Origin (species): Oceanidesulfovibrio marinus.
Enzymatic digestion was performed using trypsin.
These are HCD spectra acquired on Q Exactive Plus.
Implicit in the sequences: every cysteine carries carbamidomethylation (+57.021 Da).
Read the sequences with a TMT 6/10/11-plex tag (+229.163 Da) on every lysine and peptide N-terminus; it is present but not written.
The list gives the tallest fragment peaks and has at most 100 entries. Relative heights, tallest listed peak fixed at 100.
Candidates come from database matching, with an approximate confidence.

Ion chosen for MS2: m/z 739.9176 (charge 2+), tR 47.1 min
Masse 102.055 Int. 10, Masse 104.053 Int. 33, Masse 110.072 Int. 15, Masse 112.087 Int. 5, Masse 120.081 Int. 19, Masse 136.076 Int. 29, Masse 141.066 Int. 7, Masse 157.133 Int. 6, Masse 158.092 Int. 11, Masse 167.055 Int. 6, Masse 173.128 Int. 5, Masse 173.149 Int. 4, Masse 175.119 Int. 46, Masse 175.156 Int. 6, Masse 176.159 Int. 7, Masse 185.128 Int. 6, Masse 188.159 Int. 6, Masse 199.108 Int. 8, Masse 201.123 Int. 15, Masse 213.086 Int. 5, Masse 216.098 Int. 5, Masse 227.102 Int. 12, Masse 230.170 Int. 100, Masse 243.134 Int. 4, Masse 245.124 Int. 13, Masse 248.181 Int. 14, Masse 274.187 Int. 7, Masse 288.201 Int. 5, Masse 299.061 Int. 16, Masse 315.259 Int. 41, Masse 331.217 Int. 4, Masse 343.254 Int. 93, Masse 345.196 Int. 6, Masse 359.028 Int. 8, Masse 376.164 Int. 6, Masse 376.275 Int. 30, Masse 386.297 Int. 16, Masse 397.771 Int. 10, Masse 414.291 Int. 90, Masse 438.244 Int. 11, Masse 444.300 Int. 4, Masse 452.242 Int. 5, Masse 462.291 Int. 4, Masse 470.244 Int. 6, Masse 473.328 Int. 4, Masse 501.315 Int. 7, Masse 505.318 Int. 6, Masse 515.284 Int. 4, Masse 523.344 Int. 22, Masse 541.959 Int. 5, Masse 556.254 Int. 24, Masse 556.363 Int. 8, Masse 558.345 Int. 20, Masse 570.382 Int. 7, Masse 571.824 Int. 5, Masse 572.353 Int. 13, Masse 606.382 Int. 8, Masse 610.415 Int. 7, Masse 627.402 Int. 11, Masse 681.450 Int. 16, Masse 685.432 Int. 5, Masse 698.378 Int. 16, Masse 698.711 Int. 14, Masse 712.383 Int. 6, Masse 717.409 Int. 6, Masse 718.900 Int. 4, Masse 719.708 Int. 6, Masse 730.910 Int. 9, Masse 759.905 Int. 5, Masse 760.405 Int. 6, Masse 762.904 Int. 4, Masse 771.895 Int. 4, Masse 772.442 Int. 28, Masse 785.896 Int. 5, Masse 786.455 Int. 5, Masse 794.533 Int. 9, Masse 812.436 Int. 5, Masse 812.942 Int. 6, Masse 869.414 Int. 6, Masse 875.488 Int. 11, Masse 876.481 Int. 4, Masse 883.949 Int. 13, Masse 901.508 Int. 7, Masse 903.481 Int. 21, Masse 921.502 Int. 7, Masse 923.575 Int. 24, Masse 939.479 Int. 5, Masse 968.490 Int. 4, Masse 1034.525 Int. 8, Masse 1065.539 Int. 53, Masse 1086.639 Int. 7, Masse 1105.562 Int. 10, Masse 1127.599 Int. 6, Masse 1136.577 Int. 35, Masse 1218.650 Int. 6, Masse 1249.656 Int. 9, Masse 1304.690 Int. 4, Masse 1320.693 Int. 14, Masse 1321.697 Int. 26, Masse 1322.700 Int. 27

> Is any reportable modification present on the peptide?
No, none to report.

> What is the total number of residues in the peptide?
It has 11 residues.

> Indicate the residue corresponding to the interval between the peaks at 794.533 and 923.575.
Observed difference: 129.042. Matching residue: glutamate (E). Residue mass: 129.043.

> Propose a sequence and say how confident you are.
LAPVALEYMSR, probability 0.99

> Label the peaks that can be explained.
mz,ion
102.055,Imm-E
104.053,Imm-M
112.087,Imm-R-NH3
136.076,Imm-Y
157.133,AL-CO internal
158.092,y1-NH3
175.119,y1
185.128,AL internal
230.170,intact tag
243.134,LE internal
245.124,y2-NH3
315.259,a1
343.254,b1
376.164,y3-NH3
386.297,a2
414.291,b2
556.254,y4
610.415,b4
681.450,b5
730.910,parent-H2O²⁺
794.533,b6
869.414,y7
923.575,b7
968.490,y8
1065.539,y9
1086.639,b8
1136.577,y10
Looks chimeric with: TLNINGVEHNM[Oxidation]FVDPEESLANVLR [z=4] - y2 288.201, b2 444.300, y4 501.315, b3 558.345, y5 572.353, y6 685.432, y8 901.508, y10 1127.599, b10 1321.697